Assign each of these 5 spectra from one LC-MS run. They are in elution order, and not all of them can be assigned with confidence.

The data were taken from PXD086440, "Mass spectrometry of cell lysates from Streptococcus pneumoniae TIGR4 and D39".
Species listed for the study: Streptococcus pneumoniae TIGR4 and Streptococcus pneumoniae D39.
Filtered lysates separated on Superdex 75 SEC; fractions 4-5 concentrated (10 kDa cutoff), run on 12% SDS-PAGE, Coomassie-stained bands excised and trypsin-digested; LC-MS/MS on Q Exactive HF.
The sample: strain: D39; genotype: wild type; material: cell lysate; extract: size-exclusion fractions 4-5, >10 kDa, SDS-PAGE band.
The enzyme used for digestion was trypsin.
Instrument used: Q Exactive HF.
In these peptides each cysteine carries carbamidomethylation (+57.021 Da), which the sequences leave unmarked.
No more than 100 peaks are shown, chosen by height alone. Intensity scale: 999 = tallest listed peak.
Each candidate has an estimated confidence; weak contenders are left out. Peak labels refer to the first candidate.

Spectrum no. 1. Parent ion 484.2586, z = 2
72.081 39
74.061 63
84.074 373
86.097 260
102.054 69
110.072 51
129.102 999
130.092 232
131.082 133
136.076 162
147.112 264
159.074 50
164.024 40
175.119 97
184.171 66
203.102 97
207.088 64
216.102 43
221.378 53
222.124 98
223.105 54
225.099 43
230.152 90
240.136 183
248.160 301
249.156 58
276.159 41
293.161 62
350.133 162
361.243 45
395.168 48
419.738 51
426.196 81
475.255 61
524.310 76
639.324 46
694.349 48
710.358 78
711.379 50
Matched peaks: 147.112 [y1] | 248.160 [y2] | 361.243 [y3] | 524.310 [y4] | 639.324 [y5] | 710.358 [y6] | 419.738 [y7++] | 129.102 [y1-H2O] | 240.136 [b2-H2O] | 426.196 [b4-H2O] | 102.054 [a1] | 230.152 [a2] | 475.255 [parent-H2O++] | 350.133 [internal-ADY] | 74.061 [immonium T] | 86.097 [immonium L/I] | 136.076 [immonium Y]
Putative IDs:
* EKADYITK	0.99
Measured neutral mass: 966.503 Da

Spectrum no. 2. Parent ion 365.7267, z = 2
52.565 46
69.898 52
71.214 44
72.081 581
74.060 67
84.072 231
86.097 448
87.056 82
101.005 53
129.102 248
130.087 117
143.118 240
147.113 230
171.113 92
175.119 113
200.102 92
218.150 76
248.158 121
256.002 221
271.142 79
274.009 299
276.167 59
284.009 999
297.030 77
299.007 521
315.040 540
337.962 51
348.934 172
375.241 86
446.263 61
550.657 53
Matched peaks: -
Putative IDs: no confident match
Measured neutral mass: 729.439 Da

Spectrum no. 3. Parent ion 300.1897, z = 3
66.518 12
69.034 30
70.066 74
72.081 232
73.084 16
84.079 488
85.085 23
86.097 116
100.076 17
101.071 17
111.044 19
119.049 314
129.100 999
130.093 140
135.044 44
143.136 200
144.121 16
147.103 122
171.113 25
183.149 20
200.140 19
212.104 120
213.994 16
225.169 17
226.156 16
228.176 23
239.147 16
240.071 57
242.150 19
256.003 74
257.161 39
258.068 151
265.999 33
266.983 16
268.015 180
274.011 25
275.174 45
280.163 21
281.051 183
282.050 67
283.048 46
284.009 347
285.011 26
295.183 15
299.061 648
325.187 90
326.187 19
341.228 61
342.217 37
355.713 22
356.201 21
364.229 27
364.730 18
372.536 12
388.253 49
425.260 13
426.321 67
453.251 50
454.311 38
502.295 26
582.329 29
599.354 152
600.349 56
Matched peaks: -
Putative IDs: no confident match
Measured neutral mass: 897.547 Da

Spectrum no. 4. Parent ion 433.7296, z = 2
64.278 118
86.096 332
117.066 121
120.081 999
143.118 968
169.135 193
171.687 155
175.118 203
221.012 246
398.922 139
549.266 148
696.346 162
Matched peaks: 175.118 [y1] | 696.346 [y5] | 143.118 [a2] | 86.096 [immonium L/I] | 120.081 [immonium F]
Putative IDs:
* GIFNPYR	0.40
* other	0.60
Measured neutral mass: 865.445 Da

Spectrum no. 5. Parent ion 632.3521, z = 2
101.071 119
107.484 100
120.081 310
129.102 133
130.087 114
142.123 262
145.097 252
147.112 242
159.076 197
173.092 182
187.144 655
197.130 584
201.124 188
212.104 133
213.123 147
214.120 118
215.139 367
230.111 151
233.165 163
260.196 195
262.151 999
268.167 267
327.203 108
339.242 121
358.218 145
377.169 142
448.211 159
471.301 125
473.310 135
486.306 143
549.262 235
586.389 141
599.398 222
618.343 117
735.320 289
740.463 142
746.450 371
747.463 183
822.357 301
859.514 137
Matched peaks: -
Putative IDs: unidentified
Measured neutral mass: 1262.690 Da